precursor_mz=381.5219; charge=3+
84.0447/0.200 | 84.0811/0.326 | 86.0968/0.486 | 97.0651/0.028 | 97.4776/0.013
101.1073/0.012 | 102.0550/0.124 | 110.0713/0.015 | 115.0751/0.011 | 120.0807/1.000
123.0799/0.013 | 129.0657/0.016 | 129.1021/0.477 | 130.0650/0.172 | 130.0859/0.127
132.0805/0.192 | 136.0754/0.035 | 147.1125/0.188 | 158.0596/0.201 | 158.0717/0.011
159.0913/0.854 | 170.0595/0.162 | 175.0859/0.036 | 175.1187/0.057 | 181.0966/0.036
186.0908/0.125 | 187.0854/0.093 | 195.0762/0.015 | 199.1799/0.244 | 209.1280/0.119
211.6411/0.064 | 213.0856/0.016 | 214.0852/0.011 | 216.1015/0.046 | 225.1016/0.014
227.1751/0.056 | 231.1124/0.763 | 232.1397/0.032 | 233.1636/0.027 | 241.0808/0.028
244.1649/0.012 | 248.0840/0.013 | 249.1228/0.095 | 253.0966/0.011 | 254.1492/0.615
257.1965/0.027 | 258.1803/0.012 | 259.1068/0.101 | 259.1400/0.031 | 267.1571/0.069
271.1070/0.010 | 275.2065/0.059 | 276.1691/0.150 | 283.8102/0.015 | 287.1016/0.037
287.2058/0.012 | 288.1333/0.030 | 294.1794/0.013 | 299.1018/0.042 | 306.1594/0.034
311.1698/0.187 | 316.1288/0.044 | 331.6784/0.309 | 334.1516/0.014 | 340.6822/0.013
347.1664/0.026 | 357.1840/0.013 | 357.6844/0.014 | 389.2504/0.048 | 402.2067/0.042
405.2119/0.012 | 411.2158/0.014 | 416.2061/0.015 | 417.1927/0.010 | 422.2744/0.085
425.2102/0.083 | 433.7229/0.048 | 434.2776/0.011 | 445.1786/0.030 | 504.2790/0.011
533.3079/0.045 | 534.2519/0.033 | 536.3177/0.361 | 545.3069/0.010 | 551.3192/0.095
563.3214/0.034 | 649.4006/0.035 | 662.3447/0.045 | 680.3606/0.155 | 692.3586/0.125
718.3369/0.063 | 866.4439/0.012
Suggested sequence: EFWEEFKK (confidence 99%)
Formula: C56H75N11O15
Theoretical neutral mass: 1141.5444 Da
Explained intensity: 47%
Backbone bonds with an ion: 6 of 7
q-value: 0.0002
Protein: tRNA pseudouridine synthase 1 (PUS1, Q12211)
Position in protein: 231-238
Species: Saccharomyces cerevisiae
Precursor neutral mass: 1141.544 Da
Residues the ladder does not order: E1-F2
Marked peaks: {"imm. E-H2O": 84.0447, "imm. K-NH3": 84.0811, "imm. K": 101.1073, "a(1)": 102.0550, "imm. F": 120.0807, "y(1)-H2O": 129.1021, "y(1)-NH3": 130.0859, "y(1)": 147.1125, "imm. W": 159.0913, "y(3) 2+": 211.6411, "a(2)": 249.1228, "y(2)-H2O": 257.1965, "y(2)-NH3": 258.1803, "b(2)-H2O": 259.1068, "y(4)-H2O 2+": 267.1571, "y(2)": 275.2065, "y(5)-H2O 2+": 331.6784, "y(5) 2+": 340.6822, "internal EFK": 405.2119, "y(3)": 422.2744, "y(6)-NH3 2+": 425.2102, "y(6) 2+": 433.7229, "y(4)-H2O": 533.3079, "internal EEFK": 534.2519, "y(4)": 551.3192, "y(5)-H2O": 662.3447, "y(5)": 680.3606, "y(6)": 866.4439}

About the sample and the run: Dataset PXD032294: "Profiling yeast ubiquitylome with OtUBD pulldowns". Sample: Saccharomyces cerevisiae. Recorded for this sample: material: whole cell lysate, affinity pulldown eluate; medium: YPD; time: mid-exponential phase. Protease for the digest: trypsin. Recorded on Q Exactive.